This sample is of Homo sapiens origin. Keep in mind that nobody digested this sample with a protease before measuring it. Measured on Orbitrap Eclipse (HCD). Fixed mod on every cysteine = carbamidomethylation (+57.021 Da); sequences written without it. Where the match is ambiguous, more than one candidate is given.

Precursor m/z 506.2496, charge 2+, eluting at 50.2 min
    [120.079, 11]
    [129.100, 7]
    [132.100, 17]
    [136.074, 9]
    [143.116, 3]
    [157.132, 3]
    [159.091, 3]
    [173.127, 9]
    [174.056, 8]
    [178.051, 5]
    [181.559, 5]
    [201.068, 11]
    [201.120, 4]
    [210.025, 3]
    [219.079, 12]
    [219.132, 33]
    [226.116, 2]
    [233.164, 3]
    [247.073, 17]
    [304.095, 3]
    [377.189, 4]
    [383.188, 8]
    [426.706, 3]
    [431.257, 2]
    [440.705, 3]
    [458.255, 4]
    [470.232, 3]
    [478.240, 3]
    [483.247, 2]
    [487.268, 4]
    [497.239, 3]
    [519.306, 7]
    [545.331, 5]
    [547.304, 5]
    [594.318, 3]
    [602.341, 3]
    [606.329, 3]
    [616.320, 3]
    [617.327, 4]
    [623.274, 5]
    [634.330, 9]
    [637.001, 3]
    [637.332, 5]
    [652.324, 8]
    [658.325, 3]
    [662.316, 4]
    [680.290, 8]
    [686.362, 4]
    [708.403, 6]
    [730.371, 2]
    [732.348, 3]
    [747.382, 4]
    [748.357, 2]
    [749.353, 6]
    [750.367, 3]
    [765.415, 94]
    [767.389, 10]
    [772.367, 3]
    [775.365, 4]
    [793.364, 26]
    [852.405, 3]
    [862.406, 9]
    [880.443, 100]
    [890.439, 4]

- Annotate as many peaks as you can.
  132.100: y1, 219.132: y2, 545.331: y5, 708.403: y6, 765.415: y7, 880.443: y8, 247.073: b2, 304.095: b3, 680.290: b6, 793.364: b7, 440.705: b8^2, 201.120: y2-H2O, 775.365: b7-H2O, 219.079: a2, 497.239: precursor-H2O^2, 377.189: int(GYR), 136.074: immonium Y

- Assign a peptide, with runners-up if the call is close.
  MDGYRGISL (99%)

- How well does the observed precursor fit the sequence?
  The computed m/z is 506.2500; the error is therefore -0.9 ppm.

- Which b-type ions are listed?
  b2, b3, b6, b7 and b8.

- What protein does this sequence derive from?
  Lysozyme C (LYZ, P61626), residues 35 to 43.

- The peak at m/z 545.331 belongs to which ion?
  The m/z 545.331 peak is y5, meaning the last 5 residues (RGISL), charge 1+.